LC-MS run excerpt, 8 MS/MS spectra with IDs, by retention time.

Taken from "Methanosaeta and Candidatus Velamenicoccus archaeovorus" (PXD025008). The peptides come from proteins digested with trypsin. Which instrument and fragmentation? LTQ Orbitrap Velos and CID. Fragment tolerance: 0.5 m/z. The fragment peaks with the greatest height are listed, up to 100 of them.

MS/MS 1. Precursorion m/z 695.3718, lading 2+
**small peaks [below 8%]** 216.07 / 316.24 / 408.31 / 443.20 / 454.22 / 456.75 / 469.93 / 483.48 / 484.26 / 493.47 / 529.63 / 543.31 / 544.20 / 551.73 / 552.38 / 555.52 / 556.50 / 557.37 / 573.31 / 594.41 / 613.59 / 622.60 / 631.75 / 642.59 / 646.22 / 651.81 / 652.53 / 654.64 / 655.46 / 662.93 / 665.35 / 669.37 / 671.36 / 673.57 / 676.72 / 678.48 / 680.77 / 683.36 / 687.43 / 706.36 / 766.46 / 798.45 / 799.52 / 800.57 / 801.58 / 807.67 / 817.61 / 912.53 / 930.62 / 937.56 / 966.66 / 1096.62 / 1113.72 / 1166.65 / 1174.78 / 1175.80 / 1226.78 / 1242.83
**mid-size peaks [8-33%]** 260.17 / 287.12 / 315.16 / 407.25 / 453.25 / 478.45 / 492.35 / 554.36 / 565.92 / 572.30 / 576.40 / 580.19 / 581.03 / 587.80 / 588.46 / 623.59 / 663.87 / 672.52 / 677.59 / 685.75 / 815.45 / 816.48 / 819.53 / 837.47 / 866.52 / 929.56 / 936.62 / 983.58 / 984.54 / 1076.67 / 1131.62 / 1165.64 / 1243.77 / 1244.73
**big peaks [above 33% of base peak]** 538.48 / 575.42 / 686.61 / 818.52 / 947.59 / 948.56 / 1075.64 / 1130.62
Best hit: SGAVKEENPAFIK
Estimated confidence: 99%
Could also be: n/a
Modified residues: none
Intensity explained: 69%
Neutral mass: 1388.729 Da
Order not fixed by the main ion series: S1-G2, E7-N8
Peak labels: 260.17 -> y2; 407.25 -> y3; 478.45 -> y4; 575.42 -> y5; 818.52 -> y7; 947.59 -> y8; 1075.64 -> y9; 538.48 -> y9 2+; 1174.78 -> y10; 587.80 -> y10 2+; 623.59 -> y11 2+; 216.07 -> b3; 315.16 -> b4; 572.30 -> b6; 815.45 -> b8; 912.53 -> b9; 983.58 -> b10; 492.35 -> b10 2+; 1130.62 -> b11; 565.92 -> b11 2+; 1243.77 -> b12; 557.37 -> y5-H2O; 672.52 -> y6-NH3; 929.56 -> y8-H2O; 554.36 -> b6-H2O; 683.36 -> b7-H2O; 798.45 -> b8-NH3; 686.61 -> prec-H2O 2+; 408.31 -> y3 isotope; 555.52 -> b6-H2O isotope; 573.31 -> b6 isotope; 576.40 -> y5 isotope; 673.57 -> y6-NH3 isotope; 799.52 -> b8-NH3 isotope; 816.48 -> b8 isotope; 819.53 -> y7 isotope; 948.56 -> y8 isotope; 984.54 -> b10 isotope; 1076.67 -> y9 isotope; 1131.62 -> b11 isotope; 1175.80 -> y10 isotope; 1244.73 -> b12 isotope

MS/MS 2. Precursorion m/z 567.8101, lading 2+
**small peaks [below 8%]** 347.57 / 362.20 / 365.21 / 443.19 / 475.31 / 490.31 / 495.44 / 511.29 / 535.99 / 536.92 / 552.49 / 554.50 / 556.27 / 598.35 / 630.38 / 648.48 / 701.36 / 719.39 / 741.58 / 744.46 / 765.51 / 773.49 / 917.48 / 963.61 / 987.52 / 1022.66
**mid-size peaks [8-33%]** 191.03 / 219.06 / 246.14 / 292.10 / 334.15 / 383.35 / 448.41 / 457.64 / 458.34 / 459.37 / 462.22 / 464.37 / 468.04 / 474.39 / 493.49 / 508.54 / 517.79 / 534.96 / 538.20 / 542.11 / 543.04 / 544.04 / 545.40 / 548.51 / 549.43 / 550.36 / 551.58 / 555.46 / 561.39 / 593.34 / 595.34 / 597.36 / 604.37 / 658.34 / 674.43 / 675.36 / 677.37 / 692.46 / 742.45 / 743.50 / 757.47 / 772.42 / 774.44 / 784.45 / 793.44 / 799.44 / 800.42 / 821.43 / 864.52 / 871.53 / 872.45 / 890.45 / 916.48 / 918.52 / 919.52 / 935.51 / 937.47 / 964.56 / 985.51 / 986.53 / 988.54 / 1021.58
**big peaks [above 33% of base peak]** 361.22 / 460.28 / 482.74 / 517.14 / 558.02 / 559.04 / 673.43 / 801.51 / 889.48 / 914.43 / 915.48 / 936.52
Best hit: LGYQNVVDVK
Estimated confidence: 99%
Could also be: n/a
Modified residues: none
Intensity explained: 34%
Neutral mass: 1133.606 Da
Order not fixed by the main ion series: N5-V6
Peak labels: 246.14 -> y2; 361.22 -> y3; 460.28 -> y4; 673.43 -> y6; 801.51 -> y7; 964.56 -> y8; 482.74 -> y8 2+; 1021.58 -> y9; 511.29 -> y9 2+; 334.15 -> b3; 462.22 -> b4; 675.36 -> b6; 774.44 -> b7; 889.48 -> b8; 988.54 -> b9; 443.19 -> y4-NH3; 784.45 -> y7-NH3; 658.34 -> b6-NH3; 871.53 -> b8-H2O; 872.45 -> b8-NH3; 559.04 -> prec-H2O 2+; 362.20 -> y3 isotope; 674.43 -> y6 isotope; 890.45 -> b8 isotope; 1022.66 -> y9 isotope

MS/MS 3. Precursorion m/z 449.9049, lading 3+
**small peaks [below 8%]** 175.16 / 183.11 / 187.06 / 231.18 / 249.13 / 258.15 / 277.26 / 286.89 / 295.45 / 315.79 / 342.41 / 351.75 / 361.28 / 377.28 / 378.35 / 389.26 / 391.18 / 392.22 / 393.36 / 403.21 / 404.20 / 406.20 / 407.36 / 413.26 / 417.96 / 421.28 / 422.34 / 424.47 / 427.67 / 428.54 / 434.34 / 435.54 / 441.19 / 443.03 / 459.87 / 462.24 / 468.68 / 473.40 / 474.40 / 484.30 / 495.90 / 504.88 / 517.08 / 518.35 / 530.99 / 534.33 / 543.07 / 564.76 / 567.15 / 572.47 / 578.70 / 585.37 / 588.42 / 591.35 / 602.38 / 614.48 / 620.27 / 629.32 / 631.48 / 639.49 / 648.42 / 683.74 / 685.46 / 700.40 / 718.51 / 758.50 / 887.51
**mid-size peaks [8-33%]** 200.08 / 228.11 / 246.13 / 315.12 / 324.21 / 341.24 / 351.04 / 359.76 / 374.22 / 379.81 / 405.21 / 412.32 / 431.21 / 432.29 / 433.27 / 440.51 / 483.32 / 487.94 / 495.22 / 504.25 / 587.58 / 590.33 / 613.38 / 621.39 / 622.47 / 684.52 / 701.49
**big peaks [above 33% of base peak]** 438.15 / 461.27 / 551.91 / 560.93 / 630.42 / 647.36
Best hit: NLLAAFAGESQAR
Estimated confidence: 99%
Could also be: n/a
Modified residues: none
Intensity explained: 63%
Neutral mass: 1346.693 Da
Order not fixed by the main ion series: N1-L2
Peak labels: 175.16 -> y1; 246.13 -> y2; 374.22 -> y3; 461.27 -> y4; 590.33 -> y5; 647.36 -> y6; 359.76 -> y7 2+; 433.27 -> y8 2+; 504.25 -> y10 2+; 560.93 -> y11 2+; 228.11 -> b2; 341.24 -> b3; 412.32 -> b4; 483.32 -> b5; 630.42 -> b6; 701.49 -> b7; 351.04 -> b7 2+; 758.50 -> b8; 379.81 -> b8 2+; 887.51 -> b9; 487.94 -> b10 2+; 551.91 -> b11 2+; 587.58 -> b12 2+; 495.22 -> y10-H2O 2+; 613.38 -> b6-NH3; 200.08 -> a2; 324.21 -> y6 2+ or b3-NH3; 413.26 -> b4 isotope; 462.24 -> y4 isotope; 484.30 -> b5 isotope; 591.35 -> y5 isotope; 614.48 -> b6-NH3 isotope; 631.48 -> b6 isotope; 648.42 -> y6 isotope

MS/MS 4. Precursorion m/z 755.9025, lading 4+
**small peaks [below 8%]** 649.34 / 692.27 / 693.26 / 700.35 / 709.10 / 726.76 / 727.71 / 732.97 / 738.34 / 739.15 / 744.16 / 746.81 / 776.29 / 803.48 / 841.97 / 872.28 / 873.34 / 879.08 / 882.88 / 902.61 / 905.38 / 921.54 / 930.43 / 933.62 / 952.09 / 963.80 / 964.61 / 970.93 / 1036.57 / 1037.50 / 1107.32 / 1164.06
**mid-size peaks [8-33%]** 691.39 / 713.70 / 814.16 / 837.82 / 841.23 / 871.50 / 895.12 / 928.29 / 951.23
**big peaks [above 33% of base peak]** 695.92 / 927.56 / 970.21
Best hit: IGAPATAIIDTAGAEKADLIVVGSHGESGATK
Estimated confidence: 99%
Could also be: n/a
Modified residues: none
Intensity explained: 45%
Neutral mass: 3019.581 Da
Order not fixed by the main ion series: I8-K32
Peak labels: 814.16 -> y25 3+; 837.82 -> y26 3+; 871.50 -> y27 3+; 895.12 -> y28 3+; 927.56 -> y29 3+; 951.23 -> y30 3+; 970.21 -> y31 3+; 905.38 -> b10-H2O

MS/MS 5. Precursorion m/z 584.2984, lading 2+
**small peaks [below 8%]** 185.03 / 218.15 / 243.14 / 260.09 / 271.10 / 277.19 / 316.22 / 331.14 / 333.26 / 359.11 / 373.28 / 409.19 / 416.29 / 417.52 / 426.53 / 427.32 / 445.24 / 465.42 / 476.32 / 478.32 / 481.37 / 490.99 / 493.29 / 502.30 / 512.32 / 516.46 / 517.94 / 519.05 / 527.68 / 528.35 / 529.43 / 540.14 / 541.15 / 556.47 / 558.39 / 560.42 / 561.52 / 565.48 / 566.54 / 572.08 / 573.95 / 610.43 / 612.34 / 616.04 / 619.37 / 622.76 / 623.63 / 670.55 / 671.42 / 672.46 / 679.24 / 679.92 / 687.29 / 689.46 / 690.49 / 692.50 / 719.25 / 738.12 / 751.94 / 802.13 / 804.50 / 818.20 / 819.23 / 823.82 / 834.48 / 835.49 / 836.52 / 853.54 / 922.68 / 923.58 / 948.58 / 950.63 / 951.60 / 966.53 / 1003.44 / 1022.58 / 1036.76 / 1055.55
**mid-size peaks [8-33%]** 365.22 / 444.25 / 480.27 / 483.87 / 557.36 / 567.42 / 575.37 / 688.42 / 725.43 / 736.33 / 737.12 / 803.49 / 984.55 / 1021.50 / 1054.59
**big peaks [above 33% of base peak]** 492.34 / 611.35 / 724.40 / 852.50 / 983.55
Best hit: IAMQLMDFAK
Estimated confidence: 99%
Could also be: n/a
Modified residues: none
Intensity explained: 76%
Neutral mass: 1166.582 Da
Order not fixed by the main ion series: none
Peak labels: 365.22 -> y3; 480.27 -> y4; 611.35 -> y5; 724.40 -> y6; 852.50 -> y7; 983.55 -> y8; 492.34 -> y8 2+; 1054.59 -> y9; 185.03 -> b2; 316.22 -> b3; 444.25 -> b4; 557.36 -> b5; 688.42 -> b6; 803.49 -> b7; 950.63 -> b8; 1021.50 -> b9; 834.48 -> y7-H2O; 835.49 -> y7-NH3; 966.53 -> y8-NH3; 529.43 -> a5; 575.37 -> prec-H2O 2+; 445.24 -> b4 isotope; 481.37 -> y4 isotope; 558.39 -> b5 isotope; 612.34 -> y5 isotope; 689.46 -> b6 isotope; 725.43 -> y6 isotope; 804.50 -> b7 isotope; 836.52 -> y7-NH3 isotope; 853.54 -> y7 isotope; 951.60 -> b8 isotope; 984.55 -> y8 isotope; 1022.58 -> b9 isotope; 1055.55 -> y9 isotope

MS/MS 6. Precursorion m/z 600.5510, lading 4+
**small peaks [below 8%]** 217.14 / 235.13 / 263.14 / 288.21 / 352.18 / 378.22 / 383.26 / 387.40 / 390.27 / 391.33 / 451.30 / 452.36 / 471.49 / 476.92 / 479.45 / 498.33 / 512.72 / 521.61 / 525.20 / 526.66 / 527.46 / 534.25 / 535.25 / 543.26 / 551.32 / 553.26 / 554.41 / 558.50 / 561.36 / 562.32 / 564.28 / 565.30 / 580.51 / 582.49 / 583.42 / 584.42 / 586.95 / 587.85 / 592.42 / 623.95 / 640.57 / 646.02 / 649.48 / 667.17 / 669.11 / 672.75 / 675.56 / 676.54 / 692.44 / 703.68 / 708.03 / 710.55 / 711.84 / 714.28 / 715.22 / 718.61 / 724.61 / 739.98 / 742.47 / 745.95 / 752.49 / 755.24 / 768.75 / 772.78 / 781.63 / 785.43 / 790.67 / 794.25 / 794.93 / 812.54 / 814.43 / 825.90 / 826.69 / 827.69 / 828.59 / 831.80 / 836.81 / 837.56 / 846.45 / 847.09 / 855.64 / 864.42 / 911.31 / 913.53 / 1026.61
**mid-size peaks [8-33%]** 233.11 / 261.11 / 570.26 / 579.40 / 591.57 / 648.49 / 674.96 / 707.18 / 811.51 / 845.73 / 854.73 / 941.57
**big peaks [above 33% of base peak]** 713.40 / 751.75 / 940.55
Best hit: FDDSNLGDLNKIDNQIVDHVK
Estimated confidence: 99%
Could also be: n/a
Modified residues: none
Intensity explained: 41%
Neutral mass: 2398.175 Da
Order not fixed by the main ion series: F1-D2, N5-L6, N10-Q15, I16-V17, H19-K21
Peak labels: 383.26 -> y3; 498.33 -> y4; 710.55 -> y6; 711.84 -> y12 2+; 825.90 -> y14 2+; 854.73 -> y15 2+; 570.26 -> y15 3+; 674.96 -> y18 3+; 713.40 -> y19 3+; 263.14 -> b2; 233.11 -> b4 2+; 864.42 -> b8; 707.18 -> y19-H2O 3+; 579.40 -> b5 or y5-H2O; 751.75 -> y20 3+ or b20 3+; 845.73 -> b15 2+ or y15-H2O 2+

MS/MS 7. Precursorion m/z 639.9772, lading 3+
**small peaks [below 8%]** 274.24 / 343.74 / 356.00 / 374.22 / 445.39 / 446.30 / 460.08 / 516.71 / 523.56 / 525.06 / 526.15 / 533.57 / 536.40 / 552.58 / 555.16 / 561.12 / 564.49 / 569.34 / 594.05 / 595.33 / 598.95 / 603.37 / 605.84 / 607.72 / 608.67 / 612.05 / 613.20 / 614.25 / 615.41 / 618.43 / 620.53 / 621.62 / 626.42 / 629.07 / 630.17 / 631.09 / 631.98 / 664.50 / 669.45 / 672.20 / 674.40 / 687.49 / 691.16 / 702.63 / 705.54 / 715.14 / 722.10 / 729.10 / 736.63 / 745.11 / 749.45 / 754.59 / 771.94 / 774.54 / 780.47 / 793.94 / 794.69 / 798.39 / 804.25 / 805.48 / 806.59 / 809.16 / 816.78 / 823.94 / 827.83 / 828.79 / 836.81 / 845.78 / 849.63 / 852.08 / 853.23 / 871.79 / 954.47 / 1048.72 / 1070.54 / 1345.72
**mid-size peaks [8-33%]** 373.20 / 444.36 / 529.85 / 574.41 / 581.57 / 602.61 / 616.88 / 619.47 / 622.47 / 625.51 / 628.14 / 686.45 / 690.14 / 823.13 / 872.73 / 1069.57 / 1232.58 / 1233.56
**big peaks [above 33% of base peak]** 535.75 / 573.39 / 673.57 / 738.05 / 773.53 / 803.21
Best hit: [Gln->pyro-Glu]-QTTPEEERDYLEAVVR
Estimated confidence: 99%
Could also be: n/a
Modified residues: cyclisation to pyroglutamate on the N-terminus
Intensity explained: 51%
Neutral mass: 1916.910 Da
Order not fixed by the main ion series: Q1-T3, P4-E5
Peak labels: 274.24 -> y2; 373.20 -> y3; 444.36 -> y4; 573.39 -> y5; 686.45 -> y6; 849.63 -> y7; 625.51 -> y10 2+; 690.14 -> y11 2+; 803.21 -> y13 2+; 798.39 -> b7; 954.47 -> b8; 1069.57 -> b9; 1232.58 -> b10; 1345.72 -> b11; 673.57 -> b11 2+; 738.05 -> b12 2+; 773.53 -> b13 2+; 823.13 -> b14 2+; 872.73 -> b15 2+; 374.22 -> y3 isotope; 445.39 -> y4 isotope; 574.41 -> y5 isotope; 687.49 -> y6 isotope; 1070.54 -> b9 isotope; 1233.56 -> b10 isotope

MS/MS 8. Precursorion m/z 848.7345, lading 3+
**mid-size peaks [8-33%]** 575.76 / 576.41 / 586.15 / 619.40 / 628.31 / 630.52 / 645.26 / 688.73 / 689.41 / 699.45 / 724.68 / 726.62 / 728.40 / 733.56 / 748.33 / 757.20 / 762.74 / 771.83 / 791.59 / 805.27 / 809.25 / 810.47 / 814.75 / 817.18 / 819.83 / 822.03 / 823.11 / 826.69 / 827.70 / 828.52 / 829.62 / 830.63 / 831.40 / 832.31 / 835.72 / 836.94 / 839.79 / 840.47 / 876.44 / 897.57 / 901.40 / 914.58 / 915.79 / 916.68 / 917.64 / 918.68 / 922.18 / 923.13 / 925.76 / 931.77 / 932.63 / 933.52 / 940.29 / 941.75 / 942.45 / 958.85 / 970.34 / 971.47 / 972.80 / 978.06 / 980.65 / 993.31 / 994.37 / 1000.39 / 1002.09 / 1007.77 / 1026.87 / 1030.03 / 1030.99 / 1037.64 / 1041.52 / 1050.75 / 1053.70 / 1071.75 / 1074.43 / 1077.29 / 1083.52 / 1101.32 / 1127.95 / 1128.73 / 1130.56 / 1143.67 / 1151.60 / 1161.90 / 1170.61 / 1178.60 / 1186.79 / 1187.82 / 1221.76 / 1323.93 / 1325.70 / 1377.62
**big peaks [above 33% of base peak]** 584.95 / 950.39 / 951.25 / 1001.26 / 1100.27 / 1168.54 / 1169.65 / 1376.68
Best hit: STQDNVSLEM[Oxidation]VGVPENEIFTYR
Estimated confidence: 90%
Could also be: n/a
Modified residues: oxidation on M10
Intensity explained: 25%
Neutral mass: 2543.182 Da
Order not fixed by the main ion series: S1-T2, Q3-V6, S7-V13, P14-E15, I18-R22
Peak labels: 699.45 -> y5; 828.52 -> y6; 942.45 -> y7; 1168.54 -> y9; 584.95 -> y9 2+; 950.39 -> y16 2+; 1178.60 -> y20 2+; 645.26 -> b6; 1376.68 -> b13; 829.62 -> y6 isotope; 1169.65 -> y9 isotope; 1377.62 -> b13 isotope